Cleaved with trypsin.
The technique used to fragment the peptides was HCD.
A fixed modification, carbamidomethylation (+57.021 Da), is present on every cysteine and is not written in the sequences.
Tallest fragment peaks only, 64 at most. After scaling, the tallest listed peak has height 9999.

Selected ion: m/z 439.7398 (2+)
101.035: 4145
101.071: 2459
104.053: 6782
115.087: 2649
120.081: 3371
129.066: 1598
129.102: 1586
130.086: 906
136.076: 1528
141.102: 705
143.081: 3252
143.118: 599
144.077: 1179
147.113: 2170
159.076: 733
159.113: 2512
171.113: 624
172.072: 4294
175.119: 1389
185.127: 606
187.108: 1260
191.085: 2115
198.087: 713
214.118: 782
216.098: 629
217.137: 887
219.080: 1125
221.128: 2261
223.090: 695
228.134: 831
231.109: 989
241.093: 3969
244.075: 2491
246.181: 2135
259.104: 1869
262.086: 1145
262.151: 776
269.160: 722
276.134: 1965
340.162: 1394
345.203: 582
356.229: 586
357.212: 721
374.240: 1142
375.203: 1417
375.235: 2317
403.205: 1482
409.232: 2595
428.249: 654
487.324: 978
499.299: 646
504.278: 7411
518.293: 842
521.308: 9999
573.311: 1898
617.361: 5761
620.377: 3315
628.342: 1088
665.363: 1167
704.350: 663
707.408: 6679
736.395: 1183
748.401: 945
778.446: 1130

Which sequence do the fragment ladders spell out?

The precursor at m/z 439.7398 with charge 2+ has a neutral mass of 877.465 Da.

Starting from water plus a proton (19.018), the y series reads from the C-terminus:
y1 147.113: +128.095 = K
y2 246.181: +99.068 = V
y3 374.240: +128.059 = Q
y4 521.308: +147.068 = F
y5 620.377: +99.069 = V
y6 707.408: +87.031 = S
y7 778.446: +71.038 = A
Mass difference, last y ion to MH+: 100.03 = G with the terminal +43.01

Reading from the N-terminal end, the b series starts at a proton (1.007):
b1 101.035: +100.028 = G with the terminal +43.01
b2 172.072: +71.037 = A
b3 259.104: +87.032 = S

matched_peptide = (+43.01)-GASVFQVK; calculated_mass = 877.466 Da.

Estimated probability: 0.99
Fragment ions: y1 (147.113) | y2 (246.181) | y3 (374.240) | y4 (521.308) | y5 (620.377) | y6 (707.408) | y7 (778.446) | b1 (101.035) | b2 (172.072) | b3 (259.104) | y1-H2O (129.102) | y1-NH3 (130.086) | y3-H2O (356.229) | y3-NH3 (357.212) | y4-NH3 (504.278) | y6-H2O++ (345.203) | b3-H2O (241.093) | b4-H2O (340.162) | a2 (144.077) | a3 (231.109) | AS internal (159.076) | SV-CO internal (159.113) | SV internal (187.108) | QV internal (228.134) | FQ internal (276.134) | VFQ internal (375.203) | imm. Q (101.071) | imm. F (120.081)